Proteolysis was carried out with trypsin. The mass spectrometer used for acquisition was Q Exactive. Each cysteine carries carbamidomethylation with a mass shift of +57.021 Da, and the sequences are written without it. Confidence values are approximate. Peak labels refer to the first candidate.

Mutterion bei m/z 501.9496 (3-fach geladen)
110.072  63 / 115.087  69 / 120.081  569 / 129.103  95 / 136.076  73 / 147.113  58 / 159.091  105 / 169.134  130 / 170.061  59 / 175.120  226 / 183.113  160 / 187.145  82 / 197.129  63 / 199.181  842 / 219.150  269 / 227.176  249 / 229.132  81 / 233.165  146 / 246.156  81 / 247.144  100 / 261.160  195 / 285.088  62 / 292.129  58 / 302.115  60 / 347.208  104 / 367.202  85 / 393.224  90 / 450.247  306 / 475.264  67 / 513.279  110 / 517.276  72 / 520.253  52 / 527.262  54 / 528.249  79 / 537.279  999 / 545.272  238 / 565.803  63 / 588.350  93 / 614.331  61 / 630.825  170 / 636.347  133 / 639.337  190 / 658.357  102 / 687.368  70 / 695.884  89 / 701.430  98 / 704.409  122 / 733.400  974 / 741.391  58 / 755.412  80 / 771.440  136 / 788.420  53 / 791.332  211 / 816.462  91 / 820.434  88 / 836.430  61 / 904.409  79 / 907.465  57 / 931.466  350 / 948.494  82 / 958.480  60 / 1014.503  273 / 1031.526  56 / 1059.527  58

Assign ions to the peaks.
175.12 y(1) +R
246.16 y(2) +A
565.80 y(10)(2+)
639.34 y(11)(2+) +F
695.88 y(12)(2+) +L
227.18 b(2) +LL
636.35 b(5) +FDF
733.40 b(6) +P
229.13 y(2)-NH3
630.83 y(11)-NH3(2+)
687.37 y(12)-NH3(2+)
199.18 a(2)
120.08 imm. F

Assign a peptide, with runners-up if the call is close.
LLFDFPQVGQLAR [99%]

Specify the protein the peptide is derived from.
Polyketide synthase (WL29_05420, A0A106PQU0, Burkholderia ubonensis), residues 1478 to 1490 (not unique: other genes encoding it, 2).

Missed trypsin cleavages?
No site was missed.